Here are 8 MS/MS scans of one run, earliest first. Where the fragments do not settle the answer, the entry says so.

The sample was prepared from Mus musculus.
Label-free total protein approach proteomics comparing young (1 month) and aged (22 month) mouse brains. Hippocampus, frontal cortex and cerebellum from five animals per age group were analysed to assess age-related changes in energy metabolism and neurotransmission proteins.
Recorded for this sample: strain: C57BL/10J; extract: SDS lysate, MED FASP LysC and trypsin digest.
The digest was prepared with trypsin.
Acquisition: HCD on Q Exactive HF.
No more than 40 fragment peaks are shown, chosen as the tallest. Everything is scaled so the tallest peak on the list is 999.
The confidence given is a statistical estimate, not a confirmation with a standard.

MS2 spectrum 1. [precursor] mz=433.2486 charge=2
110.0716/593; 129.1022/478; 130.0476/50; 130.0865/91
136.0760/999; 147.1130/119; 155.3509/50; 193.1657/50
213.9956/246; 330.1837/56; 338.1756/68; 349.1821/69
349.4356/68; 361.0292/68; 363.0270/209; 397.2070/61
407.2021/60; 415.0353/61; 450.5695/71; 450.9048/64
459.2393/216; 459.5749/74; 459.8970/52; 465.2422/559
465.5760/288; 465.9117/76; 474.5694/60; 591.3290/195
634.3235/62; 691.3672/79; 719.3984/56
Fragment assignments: -
Best hit: no reliable match

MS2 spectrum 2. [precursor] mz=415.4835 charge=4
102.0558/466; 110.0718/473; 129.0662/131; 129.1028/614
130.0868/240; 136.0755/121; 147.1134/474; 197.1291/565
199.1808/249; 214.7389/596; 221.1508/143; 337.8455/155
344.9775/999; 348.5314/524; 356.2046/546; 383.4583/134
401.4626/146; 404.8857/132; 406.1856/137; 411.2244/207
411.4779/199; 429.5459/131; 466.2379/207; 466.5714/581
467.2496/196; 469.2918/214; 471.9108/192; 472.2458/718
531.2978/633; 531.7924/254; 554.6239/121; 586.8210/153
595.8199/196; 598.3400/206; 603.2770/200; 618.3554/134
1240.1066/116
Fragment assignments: -
Best hit: unknown

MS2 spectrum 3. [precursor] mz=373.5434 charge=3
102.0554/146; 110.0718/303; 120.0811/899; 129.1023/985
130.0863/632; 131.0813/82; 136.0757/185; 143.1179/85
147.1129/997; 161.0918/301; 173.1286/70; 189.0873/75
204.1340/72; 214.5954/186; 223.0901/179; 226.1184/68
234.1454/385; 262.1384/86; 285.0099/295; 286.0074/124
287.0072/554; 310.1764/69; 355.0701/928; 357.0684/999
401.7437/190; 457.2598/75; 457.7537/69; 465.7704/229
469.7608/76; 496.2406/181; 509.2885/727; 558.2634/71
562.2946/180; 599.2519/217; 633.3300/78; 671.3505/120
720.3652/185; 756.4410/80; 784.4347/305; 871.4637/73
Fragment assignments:
y1 +K	147.1129
y2 +S	234.1454
y7^2	401.7437
y8^2 +Q	465.7704
y9^2 +S	509.2885
b2 +TS	189.0873
y1-H2O	129.1023
y1-NH3	130.0863
y8-NH3^2	457.2598
a2	161.0918
Best hit: TSQARDLLSK
Conf.: 0.90
Alternative assignments: none close
Calculated monoisotopic mass: 1117.6091 Da
Protein's organism: Mus musculus

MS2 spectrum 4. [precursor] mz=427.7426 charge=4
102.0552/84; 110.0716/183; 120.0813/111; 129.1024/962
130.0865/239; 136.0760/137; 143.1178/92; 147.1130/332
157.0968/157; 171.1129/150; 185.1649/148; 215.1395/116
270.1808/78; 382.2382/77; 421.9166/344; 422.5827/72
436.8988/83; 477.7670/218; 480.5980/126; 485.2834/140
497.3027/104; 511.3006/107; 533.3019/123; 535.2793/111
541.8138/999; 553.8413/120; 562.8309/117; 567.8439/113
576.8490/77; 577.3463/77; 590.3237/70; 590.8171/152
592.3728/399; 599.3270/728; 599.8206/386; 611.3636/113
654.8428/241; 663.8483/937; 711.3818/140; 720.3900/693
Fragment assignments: -
Best hit: no confident match

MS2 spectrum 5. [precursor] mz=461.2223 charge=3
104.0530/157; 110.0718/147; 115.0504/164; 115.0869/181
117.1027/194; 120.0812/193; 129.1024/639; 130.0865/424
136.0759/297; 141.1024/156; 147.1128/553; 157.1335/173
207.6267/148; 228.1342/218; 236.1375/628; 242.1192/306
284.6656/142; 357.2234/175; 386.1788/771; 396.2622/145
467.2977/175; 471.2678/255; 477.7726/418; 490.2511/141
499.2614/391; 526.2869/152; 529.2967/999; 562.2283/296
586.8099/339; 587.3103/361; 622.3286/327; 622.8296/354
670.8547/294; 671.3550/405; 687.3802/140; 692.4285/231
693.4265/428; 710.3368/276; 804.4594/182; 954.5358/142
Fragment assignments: -
Best hit: no confident match

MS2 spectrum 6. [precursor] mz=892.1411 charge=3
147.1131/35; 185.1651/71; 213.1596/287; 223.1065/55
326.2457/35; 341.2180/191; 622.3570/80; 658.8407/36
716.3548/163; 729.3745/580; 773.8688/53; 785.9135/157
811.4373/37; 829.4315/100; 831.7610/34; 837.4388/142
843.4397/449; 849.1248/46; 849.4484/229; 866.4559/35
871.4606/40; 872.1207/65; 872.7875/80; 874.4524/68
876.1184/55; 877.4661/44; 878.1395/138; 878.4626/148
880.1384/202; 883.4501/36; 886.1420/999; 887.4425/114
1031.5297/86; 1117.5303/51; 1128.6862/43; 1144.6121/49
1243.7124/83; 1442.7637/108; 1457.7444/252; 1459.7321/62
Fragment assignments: -
Best hit: unknown

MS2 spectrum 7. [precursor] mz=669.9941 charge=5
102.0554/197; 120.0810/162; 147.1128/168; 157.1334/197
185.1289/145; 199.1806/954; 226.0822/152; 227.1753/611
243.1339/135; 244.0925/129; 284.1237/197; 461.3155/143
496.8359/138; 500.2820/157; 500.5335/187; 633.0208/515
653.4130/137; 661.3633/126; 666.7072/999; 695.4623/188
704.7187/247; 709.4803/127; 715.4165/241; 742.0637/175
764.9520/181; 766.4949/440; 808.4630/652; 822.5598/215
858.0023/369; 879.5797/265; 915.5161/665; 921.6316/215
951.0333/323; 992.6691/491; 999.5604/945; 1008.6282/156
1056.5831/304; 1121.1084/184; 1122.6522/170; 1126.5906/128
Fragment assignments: -
Best hit: unassigned

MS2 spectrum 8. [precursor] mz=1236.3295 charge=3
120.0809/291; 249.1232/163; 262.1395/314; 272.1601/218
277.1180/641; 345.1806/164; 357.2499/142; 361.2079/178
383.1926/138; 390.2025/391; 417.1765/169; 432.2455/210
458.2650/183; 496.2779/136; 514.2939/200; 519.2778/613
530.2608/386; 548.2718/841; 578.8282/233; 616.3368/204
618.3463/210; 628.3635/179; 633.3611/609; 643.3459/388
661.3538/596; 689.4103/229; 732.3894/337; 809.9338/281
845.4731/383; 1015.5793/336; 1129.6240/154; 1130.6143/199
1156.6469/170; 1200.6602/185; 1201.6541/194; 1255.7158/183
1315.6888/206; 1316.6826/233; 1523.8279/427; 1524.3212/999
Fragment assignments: -
Best hit: no peptide assigned